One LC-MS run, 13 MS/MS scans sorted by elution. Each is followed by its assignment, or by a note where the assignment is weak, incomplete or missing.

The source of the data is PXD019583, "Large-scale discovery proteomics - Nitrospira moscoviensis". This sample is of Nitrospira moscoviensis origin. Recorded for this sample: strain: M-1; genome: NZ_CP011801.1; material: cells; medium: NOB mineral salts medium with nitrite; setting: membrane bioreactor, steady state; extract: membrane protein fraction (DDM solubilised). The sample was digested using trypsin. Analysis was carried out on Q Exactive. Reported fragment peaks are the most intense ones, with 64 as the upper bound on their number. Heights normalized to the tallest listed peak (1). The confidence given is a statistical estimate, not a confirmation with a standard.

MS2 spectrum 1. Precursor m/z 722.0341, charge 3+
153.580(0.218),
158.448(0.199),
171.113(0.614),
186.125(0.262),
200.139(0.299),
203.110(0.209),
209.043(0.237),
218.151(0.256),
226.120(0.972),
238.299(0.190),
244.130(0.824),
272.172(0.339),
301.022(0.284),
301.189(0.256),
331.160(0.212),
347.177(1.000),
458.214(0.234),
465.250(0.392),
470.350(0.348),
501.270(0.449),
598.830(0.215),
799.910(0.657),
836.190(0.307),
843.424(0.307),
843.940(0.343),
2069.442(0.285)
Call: GLDKSPSEERVGAGSGGTLM[+15.9949]AK selected as M+1, 0.60
Neutral mass: 2163.080 Da (M+1 peak)
Peaks accounted for: y2 (218.151) | b2 (171.113) | b5 (501.270) | b18(2+) (843.424) | y2-H2O (200.139) | y3-CH4SO (301.189) | y3-H2O (347.177) | int. DKS (331.160)

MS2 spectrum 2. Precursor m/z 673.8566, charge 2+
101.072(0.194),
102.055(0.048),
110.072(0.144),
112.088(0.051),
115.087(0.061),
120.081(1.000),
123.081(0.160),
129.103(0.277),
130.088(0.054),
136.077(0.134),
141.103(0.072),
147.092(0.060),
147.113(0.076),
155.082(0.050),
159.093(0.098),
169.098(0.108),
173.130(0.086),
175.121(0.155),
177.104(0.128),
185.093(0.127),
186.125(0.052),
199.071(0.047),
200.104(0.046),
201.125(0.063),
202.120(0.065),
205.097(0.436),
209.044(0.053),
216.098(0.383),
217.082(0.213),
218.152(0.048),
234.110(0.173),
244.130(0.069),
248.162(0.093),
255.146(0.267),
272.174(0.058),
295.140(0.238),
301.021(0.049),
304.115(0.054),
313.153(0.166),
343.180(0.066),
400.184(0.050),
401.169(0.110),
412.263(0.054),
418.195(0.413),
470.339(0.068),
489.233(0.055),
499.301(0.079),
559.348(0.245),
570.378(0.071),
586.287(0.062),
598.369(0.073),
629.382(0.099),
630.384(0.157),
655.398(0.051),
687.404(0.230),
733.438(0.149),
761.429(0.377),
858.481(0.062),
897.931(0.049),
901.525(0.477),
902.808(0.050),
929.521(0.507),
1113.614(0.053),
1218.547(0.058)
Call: RK[+27.9949]VSVYPAPSQS, 0.60; alternatively [+27.9949]-RKVSVYPAPSQS, 0.25
The fragments leave the site open.
Neutral mass: 1345.699 Da
Peaks accounted for, taking the likeliest candidate: y2 (234.110) | y4 (418.195) | y5 (489.233) | y6 (586.287) | b3 (412.263) | b4 (499.301) | b5 (598.369) | b6 (761.429) | b7 (858.481) | b8 (929.521) | b10 (1113.614) | y2-H2O (216.098) | y2-NH3 (217.082) | y3-NH3 (304.115) | y4-H2O (400.184) | y4-NH3 (401.169) | a5 (570.378) | a6 (733.438) | a8 (901.525) | int. PSQ-H2O (295.140) | int. PSQ (313.153) | Imm-Q (101.072) | Imm-R-NH3 (112.088) | Imm-Y (136.077)

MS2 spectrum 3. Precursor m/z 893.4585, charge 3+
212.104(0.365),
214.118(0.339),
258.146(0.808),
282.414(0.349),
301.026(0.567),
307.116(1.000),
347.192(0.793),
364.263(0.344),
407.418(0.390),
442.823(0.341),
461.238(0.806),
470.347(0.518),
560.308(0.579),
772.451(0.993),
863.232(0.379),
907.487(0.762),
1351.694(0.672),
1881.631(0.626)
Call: GKHRPTFTPNVDM[+15.9949]GDHVVIVNAEK selected as M+1, 0.55
Neutral mass: 2677.354 Da (M+1 peak)
Peaks accounted for: y3 (347.192) | y4 (461.238) | y5 (560.308) | y7 (772.451) | y2-H2O (258.146) | b8-H2O (907.487) | int. PN (212.104) | int. NV (214.118)

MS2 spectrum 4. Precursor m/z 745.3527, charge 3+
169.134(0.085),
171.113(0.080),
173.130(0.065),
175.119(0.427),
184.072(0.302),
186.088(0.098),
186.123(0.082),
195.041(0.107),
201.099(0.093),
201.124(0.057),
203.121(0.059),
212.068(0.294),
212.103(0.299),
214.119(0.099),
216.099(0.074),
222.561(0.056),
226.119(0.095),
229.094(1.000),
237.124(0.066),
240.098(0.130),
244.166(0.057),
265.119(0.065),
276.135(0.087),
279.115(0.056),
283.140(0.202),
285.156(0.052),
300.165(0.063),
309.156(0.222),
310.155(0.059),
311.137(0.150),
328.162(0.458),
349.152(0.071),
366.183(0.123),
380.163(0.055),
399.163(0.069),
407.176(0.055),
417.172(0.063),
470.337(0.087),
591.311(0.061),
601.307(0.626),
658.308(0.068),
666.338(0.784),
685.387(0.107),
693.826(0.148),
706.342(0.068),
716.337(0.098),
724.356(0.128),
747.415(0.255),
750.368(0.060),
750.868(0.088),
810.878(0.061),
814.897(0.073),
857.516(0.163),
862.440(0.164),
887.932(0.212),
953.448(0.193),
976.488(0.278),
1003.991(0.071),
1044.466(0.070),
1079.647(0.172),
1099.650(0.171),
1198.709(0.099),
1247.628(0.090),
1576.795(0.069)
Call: NNVMFQIANHSDDSTVRER selected as M+1, 0.99
Formula: C91H145N31O33S
Neutral mass: 2233.036 Da (M+1 peak)
Peaks accounted for: y1 (175.119) | y6 (747.415) | y7 (862.440) | y11(2+) (658.308) | y12(2+) (693.826) | y13(2+) (750.368) | y15(2+) (887.932) | y16(2+) (953.448) | b2 (229.094) | b3 (328.162) | b2-NH3 (212.068) | b3-H2O (310.155) | b3-NH3 (311.137) | a2 (201.099) | a3 (300.165) | int. MFQ (407.176) | y13(2+)+i (750.868)

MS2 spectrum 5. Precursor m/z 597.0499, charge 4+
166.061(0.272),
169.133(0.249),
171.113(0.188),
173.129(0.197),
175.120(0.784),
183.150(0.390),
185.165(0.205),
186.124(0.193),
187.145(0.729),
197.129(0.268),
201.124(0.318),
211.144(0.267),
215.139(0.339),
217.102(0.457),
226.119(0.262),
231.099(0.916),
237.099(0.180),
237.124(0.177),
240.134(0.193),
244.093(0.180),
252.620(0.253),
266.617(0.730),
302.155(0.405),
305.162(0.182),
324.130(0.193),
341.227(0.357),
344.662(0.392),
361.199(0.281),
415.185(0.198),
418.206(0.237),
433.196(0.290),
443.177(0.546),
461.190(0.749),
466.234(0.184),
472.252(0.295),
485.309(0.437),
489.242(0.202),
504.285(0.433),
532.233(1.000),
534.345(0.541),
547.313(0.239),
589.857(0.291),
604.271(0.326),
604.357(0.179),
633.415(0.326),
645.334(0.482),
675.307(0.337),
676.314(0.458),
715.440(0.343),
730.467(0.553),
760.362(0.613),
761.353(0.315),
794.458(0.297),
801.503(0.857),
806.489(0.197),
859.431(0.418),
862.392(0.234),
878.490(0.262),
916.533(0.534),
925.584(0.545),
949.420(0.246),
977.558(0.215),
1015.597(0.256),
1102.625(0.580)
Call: [+27.9949]-HASHAVGAGSADGHSVDAPVLVRF, 0.90
Formula: C103H157N33O33
Mass error: +3.5 ppm
Neutral mass: 2384.170 Da
Peaks accounted for: y4 (534.345) | y5 (633.415) | y6 (730.467) | y7 (801.503) | y8 (916.533) | y9 (1015.597) | y10 (1102.625) | b1 (166.061) | b2 (237.099) | b3 (324.130) | b4 (461.190) | b4(2+) (231.099) | b5 (532.233) | b5(2+) (266.617) | b7(2+) (344.662) | y2-NH3 (305.162) | b4-H2O (443.177) | a4 (433.196) | int. ADG (244.093)

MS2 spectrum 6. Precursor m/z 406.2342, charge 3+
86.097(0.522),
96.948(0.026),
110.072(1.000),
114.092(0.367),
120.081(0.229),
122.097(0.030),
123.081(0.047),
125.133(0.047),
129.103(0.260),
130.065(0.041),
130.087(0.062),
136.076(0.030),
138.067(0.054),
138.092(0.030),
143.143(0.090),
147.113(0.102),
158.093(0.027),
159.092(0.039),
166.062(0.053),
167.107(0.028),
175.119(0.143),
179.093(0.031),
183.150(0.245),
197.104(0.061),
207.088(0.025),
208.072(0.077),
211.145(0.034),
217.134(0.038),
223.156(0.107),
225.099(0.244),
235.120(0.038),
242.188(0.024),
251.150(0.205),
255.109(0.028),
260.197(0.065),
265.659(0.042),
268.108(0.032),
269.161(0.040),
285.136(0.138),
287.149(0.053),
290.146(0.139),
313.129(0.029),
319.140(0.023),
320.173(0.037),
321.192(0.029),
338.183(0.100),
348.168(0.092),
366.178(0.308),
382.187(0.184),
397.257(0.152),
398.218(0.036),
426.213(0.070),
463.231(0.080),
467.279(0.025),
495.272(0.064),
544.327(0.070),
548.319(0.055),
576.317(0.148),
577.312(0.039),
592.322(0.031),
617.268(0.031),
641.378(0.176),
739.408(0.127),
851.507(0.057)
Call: [+27.9949]-ISHPLPFHLK, 0.75; alternatively IS[+27.9949]HPLPFHLK, 0.15
The fragments leave the site open.
Neutral mass: 1215.681 Da
Peaks accounted for, taking the likeliest candidate: y1 (147.113) | y2 (260.197) | y3 (397.257) | y4 (544.327) | y5 (641.378) | y5(2+) (321.192) | b3 (366.178) | b4 (463.231) | b5 (576.317) | y1-H2O (129.103) | y1-NH3 (130.087) | y2-H2O (242.188) | b3-H2O (348.168) | a1 (114.092) | a3 (338.183) | a5 (548.319) | int. PL-CO (183.150) | int. SH-CO (197.104) | int. SH-H2O (207.088) | int. PL (211.145) | int. HL-CO (223.156) | int. SH (225.099) | int. HP (235.120) | int. HL (251.150) | int. FH (285.136) | int. PFH (382.187) | int. FHL (398.218) | int. LPFH (495.272) | int. PLPFH (592.322) | Imm-L/I (86.097) | Imm-H (110.072) | Imm-F (120.081)

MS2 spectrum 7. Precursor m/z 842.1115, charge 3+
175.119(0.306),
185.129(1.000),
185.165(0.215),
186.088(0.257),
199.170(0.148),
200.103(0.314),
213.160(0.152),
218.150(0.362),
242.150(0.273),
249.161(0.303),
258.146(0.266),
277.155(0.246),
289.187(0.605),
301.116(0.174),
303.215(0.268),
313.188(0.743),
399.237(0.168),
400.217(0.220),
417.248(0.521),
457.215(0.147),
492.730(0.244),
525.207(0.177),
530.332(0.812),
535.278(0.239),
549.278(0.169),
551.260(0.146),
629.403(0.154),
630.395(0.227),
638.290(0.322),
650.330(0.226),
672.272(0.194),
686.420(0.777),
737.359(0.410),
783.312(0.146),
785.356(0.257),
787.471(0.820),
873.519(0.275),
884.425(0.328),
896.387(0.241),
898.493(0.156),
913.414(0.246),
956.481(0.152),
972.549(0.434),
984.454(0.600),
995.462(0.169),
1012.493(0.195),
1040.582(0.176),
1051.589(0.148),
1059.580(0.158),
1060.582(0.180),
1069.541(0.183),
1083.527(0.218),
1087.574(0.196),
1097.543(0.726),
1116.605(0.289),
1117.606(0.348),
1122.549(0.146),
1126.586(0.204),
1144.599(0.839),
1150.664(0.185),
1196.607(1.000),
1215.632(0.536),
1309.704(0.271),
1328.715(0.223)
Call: LAQFSGGDHALVIAGDGQTGVLQAAK, 0.99
Formula: C110H178N32O36
Mass error: +1.8 ppm
Neutral mass: 2523.313 Da
Peaks accounted for: y2 (218.150) | y3 (289.187) | y4 (417.248) | y5 (530.332) | y6 (629.403) | y7 (686.420) | y8 (787.471) | y10 (972.549) | y11 (1087.574) | y12 (1144.599) | y13 (1215.632) | y14 (1328.715) | b2 (185.129) | b3 (313.188) | b9 (913.414) | b9(2+) (457.215) | b10 (984.454) | b10(2+) (492.730) | b11 (1097.543) | b11(2+) (549.278) | b12 (1196.607) | b13 (1309.704) | y4-H2O (399.237) | y4-NH3 (400.217) | y9-NH3 (898.493) | y11-H2O(2+) (535.278) | y12-H2O (1126.586) | b9-NH3 (896.387) | a11 (1069.541) | int. LV-CO (185.165) | int. GQ (186.088) | int. AQ (200.103) | int. LV (213.160) | int. LQ (242.150) | int. TGV (258.146) | int. DGQ (301.116)

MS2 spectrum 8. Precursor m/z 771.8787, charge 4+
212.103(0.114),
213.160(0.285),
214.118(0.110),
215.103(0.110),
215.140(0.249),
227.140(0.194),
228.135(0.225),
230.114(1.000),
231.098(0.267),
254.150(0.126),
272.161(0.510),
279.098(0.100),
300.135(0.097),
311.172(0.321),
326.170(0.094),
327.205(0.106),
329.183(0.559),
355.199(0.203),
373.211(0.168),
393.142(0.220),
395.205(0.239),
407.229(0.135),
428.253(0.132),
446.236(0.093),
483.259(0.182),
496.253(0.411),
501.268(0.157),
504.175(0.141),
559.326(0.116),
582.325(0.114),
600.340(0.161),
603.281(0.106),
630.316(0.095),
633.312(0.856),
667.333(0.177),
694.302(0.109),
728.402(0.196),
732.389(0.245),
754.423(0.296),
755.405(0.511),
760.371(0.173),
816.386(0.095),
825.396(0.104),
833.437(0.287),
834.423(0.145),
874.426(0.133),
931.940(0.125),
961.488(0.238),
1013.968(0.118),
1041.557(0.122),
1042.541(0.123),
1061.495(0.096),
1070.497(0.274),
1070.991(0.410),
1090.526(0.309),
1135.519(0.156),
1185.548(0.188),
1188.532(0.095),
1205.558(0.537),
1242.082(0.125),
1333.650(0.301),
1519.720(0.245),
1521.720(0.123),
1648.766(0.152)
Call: TAVTQVLTEGGYDVEWKDEQTVHTGYR selected as M+2, 0.99
Formula: C135H204N36O47
Neutral mass: 3083.486 Da (M+2 peak)
Peaks accounted for: y3 (395.205) | y4 (496.253) | y5 (633.312) | y6 (732.389) | y7 (833.437) | y8 (961.488) | y9 (1090.526) | y10 (1205.558) | y10(2+) (603.281) | y11 (1333.650) | y11(2+) (667.333) | y12 (1519.720) | y12(2+) (760.371) | y13 (1648.766) | y14(2+) (874.426) | y15(2+) (931.940) | y18(2+) (1070.497) | y20(2+) (1185.548) | y21(2+) (1242.082) | b3 (272.161) | b4 (373.211) | b5 (501.268) | b6 (600.340) | b19(2+) (1061.495) | y10-NH3 (1188.532) | b3-H2O (254.150) | b4-H2O (355.199) | b5-H2O (483.259) | b6-H2O (582.325) | int. TQ-H2O (212.103) | int. VL (213.160) | int. DV (215.103) | int. LT (215.140) | int. QV (228.135) | int. TQ (230.114) | int. TE (231.098) | int. YD (279.098) | int. VTQ-H2O (311.172) | int. VTQ (329.183) | int. GGYD (393.142) | int. VTQV (428.253) | y18(2+)+i (1070.991)

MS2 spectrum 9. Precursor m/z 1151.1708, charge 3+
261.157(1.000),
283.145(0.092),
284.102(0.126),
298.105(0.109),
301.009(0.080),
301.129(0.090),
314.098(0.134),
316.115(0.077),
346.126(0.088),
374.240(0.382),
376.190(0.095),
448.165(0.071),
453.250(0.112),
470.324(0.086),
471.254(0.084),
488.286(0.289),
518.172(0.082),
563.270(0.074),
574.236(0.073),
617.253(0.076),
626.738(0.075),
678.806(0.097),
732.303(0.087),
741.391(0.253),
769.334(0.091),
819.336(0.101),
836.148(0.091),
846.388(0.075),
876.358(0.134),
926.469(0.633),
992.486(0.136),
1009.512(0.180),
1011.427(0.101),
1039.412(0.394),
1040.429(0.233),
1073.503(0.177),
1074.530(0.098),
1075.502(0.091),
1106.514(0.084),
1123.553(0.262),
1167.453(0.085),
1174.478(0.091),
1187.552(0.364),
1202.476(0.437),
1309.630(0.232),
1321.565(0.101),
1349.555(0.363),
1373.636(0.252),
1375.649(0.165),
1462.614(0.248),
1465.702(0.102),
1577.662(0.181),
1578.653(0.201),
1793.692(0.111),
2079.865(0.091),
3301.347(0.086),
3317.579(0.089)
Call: YDQTSHSGYYFIDSEEGVWNM[+15.9949]GQD[-18.0106]GVNLGGK, 0.85
Formula: C151H211N39O53S
Mass error: +4.9 ppm
Neutral mass: 3450.491 Da
Peaks accounted for: y3 (261.157) | y4 (374.240) | y5 (488.286) | y8 (741.391) | y10 (926.469) | y11 (1073.503) | y12 (1187.552) | y13 (1373.636) | b6 (732.303) | b7 (819.336) | b8 (876.358) | b9 (1039.412) | b10 (1202.476) | b11 (1349.555) | b12 (1462.614) | b13 (1577.662) | y5-NH3 (471.254) | y11-CH4SO (1009.512) | y12-CH4SO (1123.553) | y13-CH4SO (1309.630) | y13-NH3(2+) (678.806) | a9 (1011.427) | a10 (1174.478) | int. EEG-H2O (298.105) | int. WN (301.129) | int. EEG (316.115) | int. SEE (346.126) | int. FID (376.190) | int. WNM[+15.9949] (448.165) | b13+i (1578.653)

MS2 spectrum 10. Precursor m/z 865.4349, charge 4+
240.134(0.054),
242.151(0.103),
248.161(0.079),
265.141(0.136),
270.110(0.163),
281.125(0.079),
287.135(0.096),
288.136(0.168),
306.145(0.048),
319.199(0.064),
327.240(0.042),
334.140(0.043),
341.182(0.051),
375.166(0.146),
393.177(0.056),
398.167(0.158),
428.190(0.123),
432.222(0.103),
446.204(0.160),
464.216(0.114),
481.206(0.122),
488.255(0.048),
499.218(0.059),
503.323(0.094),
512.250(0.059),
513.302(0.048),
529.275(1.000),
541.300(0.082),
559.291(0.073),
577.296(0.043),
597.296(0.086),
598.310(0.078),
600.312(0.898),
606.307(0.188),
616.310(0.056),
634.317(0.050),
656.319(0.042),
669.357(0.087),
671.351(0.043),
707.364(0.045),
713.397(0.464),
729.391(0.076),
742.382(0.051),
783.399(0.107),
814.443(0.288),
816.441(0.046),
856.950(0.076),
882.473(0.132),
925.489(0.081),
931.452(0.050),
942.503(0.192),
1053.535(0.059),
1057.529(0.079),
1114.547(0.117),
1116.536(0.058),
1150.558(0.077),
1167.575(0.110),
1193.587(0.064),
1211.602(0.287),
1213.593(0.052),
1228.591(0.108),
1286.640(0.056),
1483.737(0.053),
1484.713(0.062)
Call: ASFSAIGLAFDPKDSLGANVGNNPGDQTIAPGAER selected as M+1, 0.85
Formula: C149H233N43O52
Neutral mass: 3457.710 Da (M+1 peak)
Peaks accounted for: y4 (432.222) | y5 (529.275) | y5(2+) (265.141) | y6 (600.312) | y7 (713.397) | y8 (814.443) | y9 (942.503) | y10 (1057.529) | y11 (1114.547) | y12 (1211.602) | y12(2+) (606.307) | b3 (306.145) | b4 (393.177) | b5 (464.216) | b6 (577.296) | b7 (634.317) | y2-NH3 (287.135) | y5-NH3 (512.250) | y12-H2O (1193.587) | y12-H2O(2+) (597.296) | b3-H2O (288.136) | b4-H2O (375.166) | b5-H2O (446.204) | b6-H2O (559.291) | b7-H2O (616.310) | b8-H2O (729.391) | int. AIG (242.151) | int. PGD (270.110) | int. AFD (334.140) | int. DPK (341.182) | int. PGDQ (398.167) | int. FDPK (488.255) | int. PGDQT (499.218) | int. PKDSL (541.300)

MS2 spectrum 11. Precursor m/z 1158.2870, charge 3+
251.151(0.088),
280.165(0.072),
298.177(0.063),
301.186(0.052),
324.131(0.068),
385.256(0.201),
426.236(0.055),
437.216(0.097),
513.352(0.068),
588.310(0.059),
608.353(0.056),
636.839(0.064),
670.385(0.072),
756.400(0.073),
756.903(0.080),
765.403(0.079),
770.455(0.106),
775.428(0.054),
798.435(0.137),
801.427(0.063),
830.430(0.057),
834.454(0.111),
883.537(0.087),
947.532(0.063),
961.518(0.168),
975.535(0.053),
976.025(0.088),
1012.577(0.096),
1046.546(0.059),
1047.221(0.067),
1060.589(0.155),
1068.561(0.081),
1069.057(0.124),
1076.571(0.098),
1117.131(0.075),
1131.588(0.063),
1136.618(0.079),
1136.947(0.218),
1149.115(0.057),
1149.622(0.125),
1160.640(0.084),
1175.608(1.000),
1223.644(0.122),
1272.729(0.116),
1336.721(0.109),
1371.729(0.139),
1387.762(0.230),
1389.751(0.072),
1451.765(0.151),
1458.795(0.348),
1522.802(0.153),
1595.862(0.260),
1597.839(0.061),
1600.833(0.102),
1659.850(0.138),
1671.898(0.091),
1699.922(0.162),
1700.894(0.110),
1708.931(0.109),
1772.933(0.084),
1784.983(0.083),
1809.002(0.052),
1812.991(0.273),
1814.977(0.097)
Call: TALLRDYQVDPVTGAVLHADLFEISM[+15.9949]SKPIR selected as M+1, 0.99
Formula: C155H251N41O47S
Neutral mass: 3471.839 Da (M+1 peak)
Peaks accounted for: y3 (385.256) | y4 (513.352) | y7 (834.454) | y8 (947.532) | y9 (1076.571) | y10 (1223.644) | y11 (1336.721) | y12 (1451.765) | y13 (1522.802) | y14 (1659.850) | y14(2+) (830.430) | y15 (1772.933) | y21(2+) (1149.115) | b6 (670.385) | b8 (961.518) | b9 (1060.589) | b10 (1175.608) | b10(2+) (588.310) | b11(2+) (636.839) | b12 (1371.729) | b14(2+) (765.403) | b15 (1600.833) | b16 (1699.922) | b17 (1812.991) | b18(2+) (975.535) | b20(2+) (1068.561) | y7-CH4SO (770.455) | y8-CH4SO (883.537) | y9-CH4SO (1012.577) | y11-CH4SO (1272.729) | y12-CH4SO (1387.762) | y13-CH4SO (1458.795) | y14-CH4SO (1595.862) | y14-CH4SO(2+) (798.435) | y15-CH4SO (1708.931) | b14-H2O(2+) (756.400) | a17 (1784.983) | precursor-CH4SO(3+) (1136.618) | int. LH (251.151) | int. PVT-H2O (280.165) | int. PVT (298.177) | int. HAD (324.131) | int. PVTGA (426.236) | int. LHAD (437.216) | b14-H2O(2+)+i (756.903) | b20(2+)+i (1069.057) | precursor-CH4SO(3+)+i (1136.947) | y21(2+)+i (1149.622)

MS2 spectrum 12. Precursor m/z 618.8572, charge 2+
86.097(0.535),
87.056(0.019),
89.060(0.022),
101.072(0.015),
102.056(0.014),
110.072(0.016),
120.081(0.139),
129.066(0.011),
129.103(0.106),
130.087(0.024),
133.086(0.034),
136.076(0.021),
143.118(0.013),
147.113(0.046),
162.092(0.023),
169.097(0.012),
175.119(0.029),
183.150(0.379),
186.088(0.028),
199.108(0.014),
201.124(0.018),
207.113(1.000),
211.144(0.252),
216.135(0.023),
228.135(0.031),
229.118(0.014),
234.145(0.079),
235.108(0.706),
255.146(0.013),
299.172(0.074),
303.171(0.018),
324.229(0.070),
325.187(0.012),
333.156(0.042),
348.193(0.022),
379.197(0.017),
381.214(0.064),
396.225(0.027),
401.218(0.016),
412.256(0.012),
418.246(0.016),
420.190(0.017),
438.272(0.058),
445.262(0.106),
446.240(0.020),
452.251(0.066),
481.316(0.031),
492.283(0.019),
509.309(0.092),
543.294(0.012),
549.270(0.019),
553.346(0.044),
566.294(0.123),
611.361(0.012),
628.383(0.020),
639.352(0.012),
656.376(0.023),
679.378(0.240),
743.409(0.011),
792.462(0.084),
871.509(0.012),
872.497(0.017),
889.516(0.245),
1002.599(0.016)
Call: SFLPIINAFSK, 0.99
Formula: C60H93N13O15
Mass error: +6.8 ppm
Neutral mass: 1235.700 Da
Peaks accounted for: y1 (147.113) | y2 (234.145) | y3 (381.214) | y4 (452.251) | y5 (566.294) | y6 (679.378) | y7 (792.462) | y8 (889.516) | y8(2+) (445.262) | y9 (1002.599) | b2 (235.108) | b3 (348.193) | y1-H2O (129.103) | y1-NH3 (130.087) | y2-H2O (216.135) | y5-NH3 (549.270) | y8-H2O (871.509) | y8-NH3 (872.497) | a2 (207.113) | int. LP-CO (183.150) | int. NA (186.088) | int. LP (211.144) | int. IN (228.135) | int. INA (299.172) | int. LPI (324.229) | int. NAF (333.156) | int. IINA (412.256) | int. NAFS (420.190) | int. PIIN (438.272) | int. INAF (446.240) | int. PIINA (509.309) | int. PIINAF (656.376) | Imm-L/I (86.097) | Imm-N (87.056) | Imm-F (120.081)

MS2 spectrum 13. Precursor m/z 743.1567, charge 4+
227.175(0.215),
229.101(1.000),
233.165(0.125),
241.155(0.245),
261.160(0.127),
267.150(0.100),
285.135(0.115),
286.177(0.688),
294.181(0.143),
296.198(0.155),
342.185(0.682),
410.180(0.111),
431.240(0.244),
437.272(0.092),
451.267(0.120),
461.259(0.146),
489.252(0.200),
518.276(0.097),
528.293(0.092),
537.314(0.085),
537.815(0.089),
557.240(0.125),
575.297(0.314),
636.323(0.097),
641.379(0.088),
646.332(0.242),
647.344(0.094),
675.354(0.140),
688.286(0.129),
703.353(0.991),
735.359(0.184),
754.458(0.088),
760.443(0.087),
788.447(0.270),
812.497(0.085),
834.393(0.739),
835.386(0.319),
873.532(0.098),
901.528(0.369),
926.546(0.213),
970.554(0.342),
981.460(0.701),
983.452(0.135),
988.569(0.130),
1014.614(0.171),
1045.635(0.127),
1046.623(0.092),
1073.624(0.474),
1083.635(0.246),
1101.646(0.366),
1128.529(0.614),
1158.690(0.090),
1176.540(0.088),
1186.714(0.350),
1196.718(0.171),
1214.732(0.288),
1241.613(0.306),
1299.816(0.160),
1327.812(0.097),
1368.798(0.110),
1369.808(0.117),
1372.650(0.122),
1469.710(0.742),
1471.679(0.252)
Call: TALLASRVNFLLSIPMLFFMGAGSHFK selected as M+1, 0.99
Formula: C140H218N34O33S2
Neutral mass: 2968.598 Da (M+1 peak)
Peaks accounted for: y2 (294.181) | y3 (431.240) | y4 (518.276) | y5 (575.297) | y6 (646.332) | y7 (703.353) | y8 (834.393) | y9 (981.460) | y10 (1128.529) | y11 (1241.613) | y12 (1372.650) | y13 (1469.710) | y13(2+) (735.359) | b3 (286.177) | b8 (812.497) | b9 (926.546) | b10 (1073.624) | b10(2+) (537.314) | b11 (1186.714) | b12-H2O(2+) (641.379) | b13-H2O (1368.798) | int. LL (227.175) | int. PM (229.101) | int. FL-CO (233.165) | int. FL (261.160) | int. HF (285.135) | int. IPM (342.185) | int. PMLF (489.252) | int. PMLFF (636.323) | b10(2+)+i (537.815) | b13-H2O+i (1369.808)